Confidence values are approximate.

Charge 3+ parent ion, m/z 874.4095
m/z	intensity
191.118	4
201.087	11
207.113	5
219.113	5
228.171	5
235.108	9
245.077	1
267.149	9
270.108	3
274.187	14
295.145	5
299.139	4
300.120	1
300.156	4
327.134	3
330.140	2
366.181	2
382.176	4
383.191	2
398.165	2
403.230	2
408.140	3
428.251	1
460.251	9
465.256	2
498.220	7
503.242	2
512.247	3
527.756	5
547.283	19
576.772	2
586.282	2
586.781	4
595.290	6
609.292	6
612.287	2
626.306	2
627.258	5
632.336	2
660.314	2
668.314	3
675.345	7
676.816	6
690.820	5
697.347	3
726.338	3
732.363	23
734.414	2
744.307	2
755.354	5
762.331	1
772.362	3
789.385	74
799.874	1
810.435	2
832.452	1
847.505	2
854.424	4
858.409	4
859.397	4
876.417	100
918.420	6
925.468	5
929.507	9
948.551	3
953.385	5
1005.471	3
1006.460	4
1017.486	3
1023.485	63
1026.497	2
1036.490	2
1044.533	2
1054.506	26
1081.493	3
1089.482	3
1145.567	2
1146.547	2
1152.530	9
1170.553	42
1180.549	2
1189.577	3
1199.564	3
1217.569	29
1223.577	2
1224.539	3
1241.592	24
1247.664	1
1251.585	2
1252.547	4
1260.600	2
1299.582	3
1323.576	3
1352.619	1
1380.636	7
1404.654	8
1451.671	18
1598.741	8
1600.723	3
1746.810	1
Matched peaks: y2 +VR (274.187); y3 +E (403.230); y4 +G (460.251); y5 +S (547.283); y6 +Q (675.345); y7 +G (732.363); y8 +G (789.385); y9 +S (876.417); y10 +F (1023.485); y10++ (512.247); y11 +F (1170.553); y12 +A (1241.592); y13 +Y (1404.654); b2 +AE (201.087); b3 +V (300.156); b4 +K (428.251); b7 +PGD (697.347); b8 +L (810.435); b9 +D (925.468); b10 +E (1054.506); b10++ (527.756); b11 +Y (1217.569); b11++ (609.292); b12 +Y (1380.636); b12++ (690.820); b13 +A (1451.671); b13++ (726.338); b14 +F (1598.741); b14++ (799.874); b20++ (1081.493); y8-NH3 (772.362); y9-H2O (858.409); y9-NH3 (859.397); y10-H2O (1005.471); y10-NH3 (1006.460); y10-H2O++ (503.242); y11-H2O++ (576.772); y12-H2O (1223.577); b10-H2O (1036.490); b11-H2O (1199.564); a11 (1189.577); int(AF-CO) (191.118); int(YA-CO) (207.113); int(AF) (219.113); int(VK) (228.171); int(YA) (235.108); int(DE) (245.077); int(FF-CO) (267.149); int(PGD) (270.108); int(FF) (295.145); int(YY-CO) (299.139); int(YY) (327.134); int(SGGQ) (330.140); int(AFF) (366.181); int(YAF) (382.176); int(PGDL) (383.191); int(DEY) (408.140); int(PGDLD) (498.220); int(PGDLDE) (627.258)
Candidate peptides: {"AEVKPGDLDEYYAFFSGGQSGEVR": "99%"}
Molecular formula: C117H169N29O40
Matched intensity: 84%
Cleavages seen: 19 of 23
From protein: Nitrous-oxide reductase (nosZ, A0A9W6GZE9)
Protein positions: 56-79
Neutral mass: 2620.207 Da
Residues the ladder does not order: A1-E2, P5-D7, V23-R24

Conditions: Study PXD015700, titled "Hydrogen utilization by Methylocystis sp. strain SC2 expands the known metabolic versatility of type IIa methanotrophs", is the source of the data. This sample is of Methylocystis hydrogenophila origin. Experimental condition: strain: SC2; material: cells. Digestion of the proteins employed trypsin. Acquired on Q Exactive.